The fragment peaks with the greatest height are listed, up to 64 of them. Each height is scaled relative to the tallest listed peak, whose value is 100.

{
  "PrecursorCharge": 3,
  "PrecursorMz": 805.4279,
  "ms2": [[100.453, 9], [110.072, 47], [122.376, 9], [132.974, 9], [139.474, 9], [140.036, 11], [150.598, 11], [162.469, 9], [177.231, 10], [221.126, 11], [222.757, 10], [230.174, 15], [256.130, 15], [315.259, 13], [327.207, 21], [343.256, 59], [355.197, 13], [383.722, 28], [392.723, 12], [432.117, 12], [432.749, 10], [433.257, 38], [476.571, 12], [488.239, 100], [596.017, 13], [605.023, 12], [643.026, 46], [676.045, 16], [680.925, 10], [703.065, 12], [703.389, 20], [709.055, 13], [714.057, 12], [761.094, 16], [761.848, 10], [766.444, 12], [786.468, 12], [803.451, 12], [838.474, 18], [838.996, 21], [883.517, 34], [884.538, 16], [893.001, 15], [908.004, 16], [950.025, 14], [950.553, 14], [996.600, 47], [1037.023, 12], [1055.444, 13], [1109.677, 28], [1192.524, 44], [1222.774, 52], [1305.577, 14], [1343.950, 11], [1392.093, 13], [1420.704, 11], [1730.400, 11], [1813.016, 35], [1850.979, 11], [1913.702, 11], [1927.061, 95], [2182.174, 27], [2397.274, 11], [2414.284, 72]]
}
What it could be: {"(tmt)-IPEQSVLLLHAC(pam)AHNPTGVD": 0.99}
PTMs: a TMT 6/10/11-plex tag on the N-terminus and propionamide on C12
Calculated mass: 2413.2627 Da
Matched intensity: 52%
Bonds covered: 9 of 19
From protein: Aspartate aminotransferase, mitochondrial (Got2, P05202)
Order not shown by the fragments: P2-V6, H10-A13, P16-G18, V19-D20
Peaks accounted for: y5 = 488.24 | y11 = 1192.52 | b1 = 343.26 | b6 = 883.52 | b7 = 996.60 | b8 = 1109.68 | b9 = 1222.77 | b13++ = 838.47 | b14 = 1813.02 | b15 = 1927.06 | b18 = 2182.17 | b5-H2O = 766.44 | a1 = 315.26 | parent = 2414.28 | PTG internal = 256.13 | imm H = 110.07 | cleaved tag = 230.17

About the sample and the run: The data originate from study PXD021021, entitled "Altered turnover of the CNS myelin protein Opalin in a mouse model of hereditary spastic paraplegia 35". Biological source: Mus musculus. Recorded for this sample: material: brain myelin; mixed conditions: wild type and FA2H knockout at 6, 13 and 17 months. For digestion, trypsin was used. MS instrument: LTQ Orbitrap Velos. Fragment peaks have been charge-reduced to 1+ wherever their charge could be determined.